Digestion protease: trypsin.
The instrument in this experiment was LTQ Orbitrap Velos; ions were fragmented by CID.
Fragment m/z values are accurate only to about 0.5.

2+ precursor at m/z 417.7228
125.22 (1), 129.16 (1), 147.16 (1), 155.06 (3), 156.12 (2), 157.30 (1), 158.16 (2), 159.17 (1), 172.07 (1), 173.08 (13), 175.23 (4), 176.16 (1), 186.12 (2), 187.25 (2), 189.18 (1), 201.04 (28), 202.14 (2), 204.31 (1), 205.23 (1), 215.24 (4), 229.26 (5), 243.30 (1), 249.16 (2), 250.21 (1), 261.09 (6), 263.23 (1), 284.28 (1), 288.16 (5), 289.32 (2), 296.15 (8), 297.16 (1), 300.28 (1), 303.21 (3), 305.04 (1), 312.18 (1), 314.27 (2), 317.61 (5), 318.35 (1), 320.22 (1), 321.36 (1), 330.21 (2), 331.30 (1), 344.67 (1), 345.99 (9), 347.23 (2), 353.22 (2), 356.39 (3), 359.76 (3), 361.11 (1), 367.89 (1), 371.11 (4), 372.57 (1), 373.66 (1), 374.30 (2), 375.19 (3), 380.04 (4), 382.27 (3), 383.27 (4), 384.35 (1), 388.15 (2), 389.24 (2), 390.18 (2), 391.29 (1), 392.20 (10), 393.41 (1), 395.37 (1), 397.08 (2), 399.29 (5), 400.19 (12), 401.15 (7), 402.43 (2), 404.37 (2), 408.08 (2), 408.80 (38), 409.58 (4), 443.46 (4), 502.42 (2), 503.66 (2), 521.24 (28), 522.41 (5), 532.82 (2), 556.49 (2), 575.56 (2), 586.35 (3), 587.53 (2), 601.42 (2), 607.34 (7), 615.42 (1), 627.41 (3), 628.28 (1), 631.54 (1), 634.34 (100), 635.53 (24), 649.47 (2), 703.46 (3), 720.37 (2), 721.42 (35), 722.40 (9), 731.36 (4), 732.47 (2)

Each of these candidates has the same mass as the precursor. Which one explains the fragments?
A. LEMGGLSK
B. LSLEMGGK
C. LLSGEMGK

LSLEMGGK, labeled B. b and y ions matched: 9 for A, 13 for B and 10 for C.

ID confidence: 99%
Peak annotations: 392.20 y(4), 521.24 y(5), 634.34 y(6), 721.42 y(7), 201.04 b(2), 314.27 b(3), 375.19 y(4)-NH3, 703.46 y(7)-H2O, 296.15 b(3)-H2O, 173.08 a(2), 408.80 precursor-H2O 2+, 522.41 y(5) isotope, 635.53 y(6) isotope, 722.40 y(7) isotope